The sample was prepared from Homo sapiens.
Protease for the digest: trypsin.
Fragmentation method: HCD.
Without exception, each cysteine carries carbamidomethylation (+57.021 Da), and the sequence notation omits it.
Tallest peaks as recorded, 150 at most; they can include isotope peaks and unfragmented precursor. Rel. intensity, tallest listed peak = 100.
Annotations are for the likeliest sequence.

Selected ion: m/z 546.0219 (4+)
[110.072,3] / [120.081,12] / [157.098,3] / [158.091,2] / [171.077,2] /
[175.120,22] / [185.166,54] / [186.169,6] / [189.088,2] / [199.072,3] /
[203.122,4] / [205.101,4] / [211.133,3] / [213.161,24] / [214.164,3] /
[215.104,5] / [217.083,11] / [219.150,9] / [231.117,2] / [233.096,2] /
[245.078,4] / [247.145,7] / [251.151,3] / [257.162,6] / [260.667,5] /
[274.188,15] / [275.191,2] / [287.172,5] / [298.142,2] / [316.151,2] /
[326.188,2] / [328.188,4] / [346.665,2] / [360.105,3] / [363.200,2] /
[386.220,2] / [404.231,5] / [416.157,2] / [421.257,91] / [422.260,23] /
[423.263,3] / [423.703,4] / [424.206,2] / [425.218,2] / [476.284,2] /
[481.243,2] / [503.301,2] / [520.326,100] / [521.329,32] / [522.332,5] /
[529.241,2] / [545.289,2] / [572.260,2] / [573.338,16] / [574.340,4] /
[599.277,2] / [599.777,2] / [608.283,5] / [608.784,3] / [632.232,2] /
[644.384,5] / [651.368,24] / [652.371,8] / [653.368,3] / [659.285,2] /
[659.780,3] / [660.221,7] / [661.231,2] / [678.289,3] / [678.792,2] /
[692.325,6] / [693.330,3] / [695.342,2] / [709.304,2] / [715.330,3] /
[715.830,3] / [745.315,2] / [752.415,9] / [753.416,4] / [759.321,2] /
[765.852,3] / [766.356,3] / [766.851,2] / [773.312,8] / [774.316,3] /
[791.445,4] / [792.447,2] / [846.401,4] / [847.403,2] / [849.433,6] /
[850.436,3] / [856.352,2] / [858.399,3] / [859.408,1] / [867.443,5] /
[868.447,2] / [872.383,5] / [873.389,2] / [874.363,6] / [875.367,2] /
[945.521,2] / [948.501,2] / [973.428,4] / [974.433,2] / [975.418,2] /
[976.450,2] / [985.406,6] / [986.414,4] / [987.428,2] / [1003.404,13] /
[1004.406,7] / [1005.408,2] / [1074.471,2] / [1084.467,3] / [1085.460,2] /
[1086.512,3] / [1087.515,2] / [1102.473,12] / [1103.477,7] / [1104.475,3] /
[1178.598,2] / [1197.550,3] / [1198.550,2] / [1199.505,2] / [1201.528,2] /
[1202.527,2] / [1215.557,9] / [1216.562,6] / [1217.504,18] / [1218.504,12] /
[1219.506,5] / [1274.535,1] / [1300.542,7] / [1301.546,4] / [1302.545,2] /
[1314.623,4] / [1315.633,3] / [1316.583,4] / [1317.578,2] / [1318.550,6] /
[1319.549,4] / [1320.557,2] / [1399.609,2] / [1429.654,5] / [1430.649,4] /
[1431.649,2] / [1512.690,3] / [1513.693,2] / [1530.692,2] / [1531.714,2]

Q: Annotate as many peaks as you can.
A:
m/z 110.072: Imm-H
m/z 120.081: Imm-F
m/z 158.091: y1-NH3
m/z 175.120: y1
m/z 185.166: a2
m/z 186.169: a2 iso1
m/z 189.088: int(DT-CO)
m/z 199.072: int(DT-H2O)
m/z 203.122: int(MV-CO)
m/z 205.101: int(TM-CO)
m/z 211.133: y3^2+
m/z 213.161: b2
m/z 214.164: b2 iso1
m/z 215.104: int(VD)
m/z 217.083: int(DT)
m/z 219.150: int(VF-CO)
m/z 231.117: int(MV)
m/z 233.096: int(TM)
m/z 245.078: int(DE)
m/z 247.145: int(VF)
m/z 251.151: int(HL)
m/z 257.162: y2-NH3
m/z 260.667: y4^2+
m/z 274.188: y2
m/z 275.191: y2 iso1
m/z 298.142: int(VDT-H2O)
m/z 316.151: int(VDT)
m/z 326.188: y5^2+
m/z 328.188: b3
m/z 360.105: int(DED)
m/z 404.231: y3-NH3
m/z 416.157: int(DYH)
m/z 421.257: y3
m/z 422.260: y3 iso1
m/z 423.263: y3 iso2
m/z 425.218: y7-H2O^2+
m/z 481.243: int(HLTE)
m/z 503.301: y4-NH3
m/z 520.326: y4
m/z 521.329: y4 iso1
m/z 522.332: y4 iso2
m/z 529.241: int(DYHL)
m/z 572.260: b5
m/z 599.277: b10-H2O^2+
m/z 599.777: b10-H2O^2+ iso1
m/z 608.283: b10^2+
m/z 608.784: b10^2+ iso1
m/z 651.368: y5
m/z 652.371: y5 iso1
m/z 715.330: b12^2+
m/z 715.830: b12^2+ iso1
m/z 752.415: y6
m/z 753.416: y6 iso1
m/z 765.852: b13^2+
m/z 766.356: b13^2+ iso1
m/z 766.851: b13^2+ iso2
m/z 849.433: y7-H2O
m/z 850.436: y7-H2O iso1
m/z 867.443: y7
m/z 868.447: y7 iso1
m/z 872.383: b7
m/z 873.389: b7 iso1
m/z 948.501: y8-H2O
m/z 976.450: y16-NH3^2+
m/z 1086.512: b9
m/z 1087.515: b9 iso1
m/z 1178.598: y10-H2O
m/z 1197.550: b10-H2O
m/z 1198.550: b10-H2O iso1
m/z 1215.557: b10
m/z 1216.562: b10 iso1
m/z 1314.623: b11
m/z 1315.633: b11 iso1
m/z 1429.654: b12
m/z 1430.649: b12 iso1
m/z 1431.649: b12 iso2
m/z 1512.690: b13-H2O
m/z 1513.693: b13-H2O iso1
m/z 1530.692: b13

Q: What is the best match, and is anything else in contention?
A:
1) IVDEDYHLTEVDTMVFVR (99%)

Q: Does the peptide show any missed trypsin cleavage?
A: Zero missed sites.

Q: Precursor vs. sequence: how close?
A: A theoretical m/z of 546.0188 puts the error at +5.7 ppm.

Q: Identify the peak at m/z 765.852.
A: The ion b13^2+ accounts for m/z 765.852: the first 13 residues (IVDEDYHLTEVDT), charge 2+.